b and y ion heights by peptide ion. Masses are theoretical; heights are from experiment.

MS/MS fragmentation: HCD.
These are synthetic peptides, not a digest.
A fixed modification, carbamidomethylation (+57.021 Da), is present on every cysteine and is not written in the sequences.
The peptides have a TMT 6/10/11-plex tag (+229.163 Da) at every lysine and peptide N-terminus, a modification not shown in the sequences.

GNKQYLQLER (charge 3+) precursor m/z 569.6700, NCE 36
175.119 93 y1+
287.192 5 b1+
304.162 5 y2+
379.750 12 b3++
401.235 5 b2+
417.246 5 y3+
443.779 47 b4++
525.311 66 b5++
545.304 10 y4+
581.853 59 b6++
645.882 100 b7++
653.888 7 y8++
658.388 14 y5+
702.424 33 b8++
710.909 7 y9++
766.945 55 b9++
821.452 14 y6+
886.551 2 b4+
949.510 9 y7+
1049.614 2 b5+
1162.698 3 b6+

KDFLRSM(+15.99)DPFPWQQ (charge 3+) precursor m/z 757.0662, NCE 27
147.076 32 y1+
275.135 25 y2+
351.731 15 b2++
425.265 1 b3++
461.214 3 y3+
481.807 1 b4++
558.267 52 y4+
559.858 3 b5++
676.892 4 b7++
705.336 1 y5+
734.405 84 b8++
782.932 3 b9++
802.388 17 y6+
856.466 100 b10++
904.992 4 b11++
998.032 44 b12++
1062.061 24 b13++
1567.736 1 y12+

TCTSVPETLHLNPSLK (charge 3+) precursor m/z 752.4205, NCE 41
331.218 8 b1+
376.276 55 y1+
489.360 20 y2+
491.249 7 b2+
519.319 2 y7++
576.392 15 y3+
592.296 14 b3+
673.445 67 y4+
679.328 65 b4+
778.397 100 b5+
787.488 23 y5+
875.449 2 b6+
900.572 9 y6+
1004.492 17 b7+
1037.630 2 y7+
1105.540 21 b8+
1218.624 11 b9+

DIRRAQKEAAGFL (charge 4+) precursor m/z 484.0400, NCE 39
132.102 25 y1+
279.170 7 y2+
307.695 2 b3++
345.197 100 b1+
442.951 1 b7+++
458.281 3 b2+
485.965 8 b8+++
492.626 32 y11+++
509.644 7 b9+++
530.321 38 y12+++
533.323 13 b10+++
552.330 39 b11+++
601.353 4 b12+++
614.382 2 b3+
660.385 3 y10++
827.991 2 b11++

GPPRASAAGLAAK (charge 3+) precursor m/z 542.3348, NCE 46
287.192 73 b1+
319.203 25 b4++
354.721 4 b5++
376.276 94 y1+
384.244 49 b2+
398.237 6 b6++
433.756 8 b7++
447.313 92 y2+
469.274 7 b8++
481.297 3 b3+
497.785 46 b9++
518.350 100 y3+
554.327 38 b10++
589.846 25 b11++
621.380 18 y11++
625.364 7 b12++
631.434 13 y4+
637.398 7 b4+
669.906 4 y12++
688.456 36 y5+
759.493 14 y6+
795.467 6 b6+
830.530 8 y7+
866.505 6 b7+
917.562 9 y8+
937.542 5 b8+
988.599 6 y9+
994.563 30 b9+
1107.647 13 b10+
1178.684 6 b11+
1249.721 4 b12+

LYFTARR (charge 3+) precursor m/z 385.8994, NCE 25
166.114 1 y2++
175.119 57 y1+
201.632 8 y3++
252.156 12 y4++
325.690 6 y5++
331.220 4 y2+
343.254 40 b1+
402.257 14 y3+
407.222 20 y6++
491.290 43 b6++
503.305 14 y4+
506.318 100 b2+
653.386 37 b3+
754.434 8 b4+
813.437 3 y6+
825.471 5 b5+

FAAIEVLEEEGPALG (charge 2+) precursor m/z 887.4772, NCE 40
189.123 4 y2+
260.160 1 y3+
357.213 6 y4+
377.239 12 b1+
448.276 18 b2+
519.313 45 b3+
632.397 34 b4+
761.440 100 b5+
860.508 64 b6+
973.592 20 b7+
1102.635 10 b8+
1231.677 4 b9+
1360.720 2 b10+
1417.741 2 b11+

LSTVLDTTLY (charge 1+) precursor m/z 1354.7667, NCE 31
343.254 15 b1+
430.286 11 b2+
531.334 31 b3+
630.402 49 b4+
743.486 36 b5+
858.513 100 b6+
959.561 32 b7+
1060.609 37 b8+
1173.693 19 b9+

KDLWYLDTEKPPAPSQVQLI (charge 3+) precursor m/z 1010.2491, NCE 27
132.102 2 y1+
245.186 6 y2+
351.731 5 b2++
373.245 6 y3+
408.273 2 b3++
472.313 2 y4+
501.313 2 b4++
582.845 4 b5++
639.387 6 b6++
696.900 13 b7++
702.455 1 b2+
703.932 1 y11++
747.424 3 b8++
784.456 11 y7+
811.945 8 b9++
952.546 2 y9+
990.574 100 b10++
1039.100 5 b11++
1049.599 28 y10+
1123.145 35 b13++
1215.188 3 b15++
1279.217 10 b16++
1328.751 15 b17++
1392.793 8 b7+
1406.857 1 y11+

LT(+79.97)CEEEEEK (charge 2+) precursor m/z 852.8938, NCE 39
343.254 91 b1+
376.276 100 y1+
505.318 60 y2+
524.268 5 b2+
634.361 44 y3+
763.404 36 y4+
892.446 31 y5+
942.384 5 b5+
1021.489 18 y6+
1181.519 45 y7+
1200.469 3 b7+

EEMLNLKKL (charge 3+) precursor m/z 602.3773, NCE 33
359.213 100 b1+
488.255 100 b2+
489.360 100 y2+

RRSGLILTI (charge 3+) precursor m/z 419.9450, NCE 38
132.102 37 y1+
233.150 23 y2+
271.690 3 b2++
315.206 1 b3++
343.717 14 b4++
400.259 72 b5++
456.801 100 b6++
513.343 31 b7++
542.372 7 b2+
563.867 4 b8++
686.426 1 b4+
799.510 5 b5+
912.594 4 b6+

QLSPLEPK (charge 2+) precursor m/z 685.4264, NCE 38
358.229 69 b1+
376.276 12 y1+
471.313 30 b2+
473.328 100 y2+
558.345 28 b3+
602.371 7 y3+
655.398 2 b4+
715.455 2 y4+
768.482 6 b5+
812.508 14 y5+
897.524 12 b6+
899.540 6 y6+
1012.624 3 y7+

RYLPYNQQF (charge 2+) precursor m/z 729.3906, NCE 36
166.086 27 y1+
294.145 8 y2+
380.239 41 b4++
386.271 43 b1+
461.771 33 b5++
518.792 90 b6++
549.335 35 b2+
582.822 86 b7++
646.851 26 b8++
662.419 65 b3+
759.471 9 b4+
796.362 9 y6+
922.535 37 b5+
1036.578 100 b6+
1164.636 27 b7+